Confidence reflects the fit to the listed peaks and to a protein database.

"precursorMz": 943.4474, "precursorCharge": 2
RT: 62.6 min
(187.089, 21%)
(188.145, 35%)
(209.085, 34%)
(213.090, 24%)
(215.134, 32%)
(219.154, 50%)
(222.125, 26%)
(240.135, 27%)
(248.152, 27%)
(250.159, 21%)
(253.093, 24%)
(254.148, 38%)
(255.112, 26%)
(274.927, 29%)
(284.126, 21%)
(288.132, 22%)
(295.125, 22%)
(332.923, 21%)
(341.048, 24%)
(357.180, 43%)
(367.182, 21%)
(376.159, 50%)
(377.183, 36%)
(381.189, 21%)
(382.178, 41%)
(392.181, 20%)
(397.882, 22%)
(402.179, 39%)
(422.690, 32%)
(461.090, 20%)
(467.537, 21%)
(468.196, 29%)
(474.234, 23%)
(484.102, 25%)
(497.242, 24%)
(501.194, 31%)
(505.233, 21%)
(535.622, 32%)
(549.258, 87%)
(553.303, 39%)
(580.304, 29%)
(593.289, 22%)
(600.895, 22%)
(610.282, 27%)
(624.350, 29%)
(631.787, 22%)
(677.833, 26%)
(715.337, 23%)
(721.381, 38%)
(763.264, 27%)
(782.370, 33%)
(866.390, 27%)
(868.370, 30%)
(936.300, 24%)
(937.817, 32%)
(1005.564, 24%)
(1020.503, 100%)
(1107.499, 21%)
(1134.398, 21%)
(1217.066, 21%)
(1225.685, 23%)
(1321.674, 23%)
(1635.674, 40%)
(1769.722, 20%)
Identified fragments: 553.303 y(5), 721.381 y(7) +PA, 1020.503 y(10) +PDS, 866.390 b(8), 255.112 b(3)-H2O, 402.179 b(4)-H2O
Best candidate: GQSFFVEAPDSPATAAYK
Confidence: 60%
Precursor neutral mass: 1884.880 Da

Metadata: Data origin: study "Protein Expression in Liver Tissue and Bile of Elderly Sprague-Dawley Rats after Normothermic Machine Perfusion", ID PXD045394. The sample is from Rattus norvegicus. Sample details: strain: Sprague-Dawley; material: liver tissue. Digested with trypsin. Tandem mass spectra were obtained on impact II.